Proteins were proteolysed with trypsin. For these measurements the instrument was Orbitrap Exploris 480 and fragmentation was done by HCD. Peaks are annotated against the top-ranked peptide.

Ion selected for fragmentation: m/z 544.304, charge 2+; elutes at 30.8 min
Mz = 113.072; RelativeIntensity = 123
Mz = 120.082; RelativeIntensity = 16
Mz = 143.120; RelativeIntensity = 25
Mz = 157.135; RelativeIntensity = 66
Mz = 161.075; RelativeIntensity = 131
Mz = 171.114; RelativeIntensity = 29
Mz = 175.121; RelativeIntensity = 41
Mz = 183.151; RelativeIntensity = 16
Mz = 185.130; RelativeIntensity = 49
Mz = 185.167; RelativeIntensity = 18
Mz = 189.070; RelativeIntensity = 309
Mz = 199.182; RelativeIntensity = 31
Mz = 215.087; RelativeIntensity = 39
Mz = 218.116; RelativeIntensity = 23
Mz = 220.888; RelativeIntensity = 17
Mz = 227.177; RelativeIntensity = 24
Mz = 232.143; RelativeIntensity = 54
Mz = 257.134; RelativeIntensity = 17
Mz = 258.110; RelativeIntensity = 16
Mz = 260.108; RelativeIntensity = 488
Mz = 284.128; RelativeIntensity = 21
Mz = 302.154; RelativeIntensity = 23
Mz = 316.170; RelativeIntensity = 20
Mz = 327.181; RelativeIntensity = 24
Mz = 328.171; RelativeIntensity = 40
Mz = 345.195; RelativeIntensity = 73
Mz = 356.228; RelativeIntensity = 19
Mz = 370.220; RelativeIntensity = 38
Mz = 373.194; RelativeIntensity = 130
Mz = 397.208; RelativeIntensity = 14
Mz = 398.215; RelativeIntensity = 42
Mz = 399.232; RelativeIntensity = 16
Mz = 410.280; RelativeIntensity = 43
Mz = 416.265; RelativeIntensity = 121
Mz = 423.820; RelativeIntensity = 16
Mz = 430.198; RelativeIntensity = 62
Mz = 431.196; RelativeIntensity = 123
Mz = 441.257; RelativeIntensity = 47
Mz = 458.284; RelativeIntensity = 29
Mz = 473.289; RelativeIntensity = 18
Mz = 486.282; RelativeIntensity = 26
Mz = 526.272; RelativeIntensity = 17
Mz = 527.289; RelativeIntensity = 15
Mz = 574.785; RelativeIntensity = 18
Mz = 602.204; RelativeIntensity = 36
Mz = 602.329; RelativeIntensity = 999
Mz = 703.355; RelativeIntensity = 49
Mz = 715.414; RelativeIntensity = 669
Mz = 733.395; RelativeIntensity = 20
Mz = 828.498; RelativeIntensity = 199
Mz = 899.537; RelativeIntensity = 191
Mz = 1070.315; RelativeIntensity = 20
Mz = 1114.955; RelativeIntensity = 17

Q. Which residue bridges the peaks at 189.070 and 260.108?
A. Delta = 71.038; match: alanine (A) (residue mass 71.037).

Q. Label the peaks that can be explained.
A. 175.121 is y(1) +R | 232.143 is y(2) +G | 416.265 is y(4) +AL | 602.329 is y(6) +GE | 715.414 is y(7) +L | 828.498 is y(8) +L | 899.537 is y(9) +A | 189.070 is b(2) +GM | 260.108 is b(3) +A | 373.194 is b(4) +L | 486.282 is b(5) +L | 399.232 is y(4)-NH3 | 527.289 is y(5)-H2O | 161.075 is a(2) | 345.195 is a(4) | 458.284 is a(5) | 143.120 is internal LG-CO | 157.135 is internal AL-CO | 171.114 is internal LG | 185.130 is internal AL | 199.182 is internal LL-CO | 227.177 is internal LL | 258.110 is internal GEA | 316.170 is internal MAL

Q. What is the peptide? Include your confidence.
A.
- GMALLGEALGR | 99%

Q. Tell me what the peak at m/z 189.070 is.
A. m/z 189.070 is labelled b(2), which refers to the first 2 residues (GM), charge 1+.

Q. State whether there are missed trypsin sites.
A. Missed sites: 0.

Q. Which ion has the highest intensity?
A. m/z 602.329 represents y(6), namely the last 6 residues (GEALGR), charge 1+.